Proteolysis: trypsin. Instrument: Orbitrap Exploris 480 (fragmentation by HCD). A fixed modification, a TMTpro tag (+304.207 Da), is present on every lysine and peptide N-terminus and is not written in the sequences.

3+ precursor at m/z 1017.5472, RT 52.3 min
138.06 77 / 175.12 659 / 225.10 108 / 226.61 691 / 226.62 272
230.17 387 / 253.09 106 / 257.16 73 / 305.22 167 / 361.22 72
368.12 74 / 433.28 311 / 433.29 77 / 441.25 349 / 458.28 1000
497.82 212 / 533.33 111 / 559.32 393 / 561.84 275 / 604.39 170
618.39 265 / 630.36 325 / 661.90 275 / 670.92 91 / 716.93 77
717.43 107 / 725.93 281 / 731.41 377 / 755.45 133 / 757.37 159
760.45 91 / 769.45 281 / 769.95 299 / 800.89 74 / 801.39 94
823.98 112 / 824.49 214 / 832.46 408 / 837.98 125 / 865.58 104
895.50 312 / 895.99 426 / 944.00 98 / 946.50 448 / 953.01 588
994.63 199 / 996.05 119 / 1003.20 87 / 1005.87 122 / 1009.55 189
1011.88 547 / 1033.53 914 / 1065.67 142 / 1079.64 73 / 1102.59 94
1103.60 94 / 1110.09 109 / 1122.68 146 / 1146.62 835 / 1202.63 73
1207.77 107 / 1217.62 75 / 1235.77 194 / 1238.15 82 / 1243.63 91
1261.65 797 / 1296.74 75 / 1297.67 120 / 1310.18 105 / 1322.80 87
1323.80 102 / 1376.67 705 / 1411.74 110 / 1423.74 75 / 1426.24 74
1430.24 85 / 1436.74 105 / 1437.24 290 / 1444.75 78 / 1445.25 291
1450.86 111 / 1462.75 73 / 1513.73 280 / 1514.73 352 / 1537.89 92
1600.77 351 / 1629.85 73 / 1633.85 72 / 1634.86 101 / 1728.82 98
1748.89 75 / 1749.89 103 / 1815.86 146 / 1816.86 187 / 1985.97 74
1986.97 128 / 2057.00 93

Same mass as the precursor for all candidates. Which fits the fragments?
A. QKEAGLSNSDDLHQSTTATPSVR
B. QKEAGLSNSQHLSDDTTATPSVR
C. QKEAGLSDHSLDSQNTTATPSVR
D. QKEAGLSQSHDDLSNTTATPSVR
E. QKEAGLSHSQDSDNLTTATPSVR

Best fit: D

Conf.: 0.99
Assigned peaks: y(1) +R (175.12) | y(3) +SV (361.22) | y(4) +P (458.28) | y(5) +T (559.32) | y(6) +A (630.36) | y(7) +T (731.41) | y(8) +T (832.46) | y(9) +N (946.50) | y(10) +S (1033.53) | y(11) +L (1146.62) | y(12) +D (1261.65) | y(13) +D (1376.67) | y(14) +H (1513.73) | y(14)^2+ (757.37) | y(15) +S (1600.77) | y(15)^2+ (800.89) | y(16) +Q (1728.82) | y(17) +S (1815.86) | y(19) +GL (1985.97) | y(20) +A (2057.00) | b(1) +Q (433.28) | b(2) +K (865.58) | b(2)^2+ (433.29) | b(3) +E (994.63) | b(3)^2+ (497.82) | b(4) +A (1065.67) | b(4)^2+ (533.33) | b(5) +G (1122.68) | b(5)^2+ (561.84) | b(6) +L (1235.77) | b(6)^2+ (618.39) | b(7) +S (1322.80) | b(7)^2+ (661.90) | b(8) +Q (1450.86) | b(8)^2+ (725.93) | b(9) +S (1537.89) | b(9)^2+ (769.45) | b(10)^2+ +H (837.98) | b(11)^2+ +D (895.50) | b(12)^2+ +D (953.01) | b(13)^2+ +L (1009.55) | b(15)^2+ +SN (1110.09) | y(2)-NH3 (257.16) | y(4)-NH3 (441.25) | y(12)-H2O (1243.63) | b(8)-H2O^2+ (716.93) | b(9)-H2O^2+ (760.45) | b(12)-H2O^2+ (944.00) | b(17)-NH3^2+ (1202.63) | b(18)-NH3^2+ (1238.15) | b(22)-NH3^2+ (1430.24) | a(6) (1207.77) | prec-NH3^3+ (1011.88) | int SH (225.10) | int HD (253.09) | int HDD (368.12) | whole tag (305.22) | b(8)-H2O^2+ iso1 (717.43) | b(9)^2+ iso1 (769.95) | y(15)^2+ iso1 (801.39) | b(11)^2+ iso1 (895.99) | b(7) iso1 (1323.80) | y(14) iso1 (1514.73) | y(17) iso1 (1816.86) | y(19) iso1 (1986.97)